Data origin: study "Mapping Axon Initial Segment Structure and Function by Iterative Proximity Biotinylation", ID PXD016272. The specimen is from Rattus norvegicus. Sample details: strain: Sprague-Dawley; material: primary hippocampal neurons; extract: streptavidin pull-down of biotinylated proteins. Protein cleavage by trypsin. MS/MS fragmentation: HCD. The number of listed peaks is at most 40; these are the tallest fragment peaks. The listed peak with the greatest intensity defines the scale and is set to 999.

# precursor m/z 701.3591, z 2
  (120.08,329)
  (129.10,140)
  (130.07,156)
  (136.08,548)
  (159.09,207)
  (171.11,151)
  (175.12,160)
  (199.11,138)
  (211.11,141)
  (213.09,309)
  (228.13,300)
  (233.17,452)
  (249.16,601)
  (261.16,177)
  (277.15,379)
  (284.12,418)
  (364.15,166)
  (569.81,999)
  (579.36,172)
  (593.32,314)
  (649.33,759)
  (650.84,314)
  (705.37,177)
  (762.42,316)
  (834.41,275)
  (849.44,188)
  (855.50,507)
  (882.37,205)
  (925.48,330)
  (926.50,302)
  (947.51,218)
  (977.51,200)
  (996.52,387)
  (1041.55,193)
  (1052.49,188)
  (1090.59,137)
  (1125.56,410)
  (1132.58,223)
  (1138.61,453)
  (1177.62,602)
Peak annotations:
a2 171.11
y1 175.12
b2 199.11
y13++ 650.84
y7 705.37
y8 834.41
y9 947.51
y11 1132.58
Peptide call: TPAGQLEAALGMSR
Match probability: 90%
Modifications: none
Molecular formula: C58H100N18O20S
Calculated mass: 1400.7082 Da
Precursor error: -3.2 ppm
Backbone bonds with an ion: 7 of 13
Taxon: Rattus norvegicus
Order not fixed by the main ion series: G4-Q5, A8-S13
Likely co-fragmented peptide: LYEAYLPETFR (2+), giving b2 277.15, y5 649.33, y6 762.42, y7 925.48, y8 996.52, y9 1125.56